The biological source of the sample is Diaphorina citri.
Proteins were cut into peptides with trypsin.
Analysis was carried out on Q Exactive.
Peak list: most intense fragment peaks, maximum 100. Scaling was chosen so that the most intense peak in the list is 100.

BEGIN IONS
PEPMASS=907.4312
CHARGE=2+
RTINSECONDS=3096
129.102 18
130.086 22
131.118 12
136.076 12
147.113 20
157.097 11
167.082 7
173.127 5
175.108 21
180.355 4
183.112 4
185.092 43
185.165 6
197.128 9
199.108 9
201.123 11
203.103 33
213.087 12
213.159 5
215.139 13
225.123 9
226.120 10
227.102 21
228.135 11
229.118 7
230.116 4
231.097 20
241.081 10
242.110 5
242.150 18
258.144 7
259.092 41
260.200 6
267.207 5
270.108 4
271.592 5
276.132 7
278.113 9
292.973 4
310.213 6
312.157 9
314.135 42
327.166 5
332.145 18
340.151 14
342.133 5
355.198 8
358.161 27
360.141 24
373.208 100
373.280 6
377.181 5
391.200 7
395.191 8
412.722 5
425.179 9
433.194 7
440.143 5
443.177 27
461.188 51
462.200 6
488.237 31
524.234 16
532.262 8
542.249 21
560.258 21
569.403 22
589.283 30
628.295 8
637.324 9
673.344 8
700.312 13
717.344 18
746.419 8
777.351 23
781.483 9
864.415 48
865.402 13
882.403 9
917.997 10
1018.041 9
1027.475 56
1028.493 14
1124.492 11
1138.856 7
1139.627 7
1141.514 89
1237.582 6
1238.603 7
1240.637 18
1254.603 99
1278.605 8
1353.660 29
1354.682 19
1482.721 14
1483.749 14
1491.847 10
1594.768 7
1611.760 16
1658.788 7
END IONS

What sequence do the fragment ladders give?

With m/z 907.4312 and charge 2+, the precursor has a neutral mass of 1812.848 Da.

We read the y series from the C-terminus, starting from water plus a proton (19.018):
y1 147.113: +128.095 = K
y3 373.208: +226.095 = a gap that fits E + P (order open)
y4 488.237: +115.029 = D
y5 589.283: +101.046 = T
y6 717.344: +128.061 = Q
y7 864.415: +147.071 = F
y8 1027.475: +163.060 = Y
y9 1141.514: +114.039 = N
y10 1254.603: +113.089 = L/I
y11 1353.660: +99.057 = V
y12 1482.721: +129.061 = E
y13 1611.760: +129.039 = E
From the final y ion to the full peptide (MH+): 202.10 = a gap that fits A + M, or T + T (order open)

Starting from a proton (1.007), the b series reads from the N-terminus:
b2 203.103: +202.096 = a gap that fits A + M, or T + T (order open)
b3 332.145: +129.042 = E
b4 461.188: +129.043 = E
b5 560.258: +99.070 = V
b6 673.344: +113.086 = L/I

Sequence with mass gaps: [gap 202.096]EEVLNYFQTD[gap 226.095]K. L stands for leucine or isoleucine, which have the same mass.

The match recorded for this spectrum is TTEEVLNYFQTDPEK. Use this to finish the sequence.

202.096 = TT (calculated 202.095)
226.095 = PE (calculated 226.095)
The peptide's calculated mass is 1812.842 Da.

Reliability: very high, 99%
Interpreted peaks: 129.102 y1-H2O, 130.086 y1-NH3, 136.076 immonium Y, 147.113 y1, 175.108 a2, 185.092 b2-H2O, 185.165 int VL-CO, 199.108 int PE-CO, 201.123 int EV-CO, 203.103 b2, 213.087 int DP, 213.159 int VL, 227.102 int PE, 228.135 int LN, 229.118 int EV, 230.116 int QT, 231.097 int TE, 241.081 int EE-H2O, 258.144 y2-H2O, 259.092 int EE, 276.132 int FQ, 278.113 int NY, 314.135 b3-H2O, 332.145 b3, 340.151 int EEV-H2O, 342.133 int DPE, 355.198 y3-H2O, 358.161 int EEV, 360.141 int TEE, 373.208 y3, 377.181 int FQT, 391.200 int LNY, 433.194 a4, 443.177 b4-H2O, 461.188 b4, 488.237 y4, 532.262 a5, 542.249 b5-H2O, 560.258 b5, 589.283 y5, 673.344 b6, 700.312 y6-NH3, 717.344 y6, 864.415 y7, 1027.475 y8, 1124.492 y9-NH3, 1141.514 y9, 1237.582 y10-NH3, 1254.603 y10, 1353.660 y11, 1482.721 y12, 1611.760 y13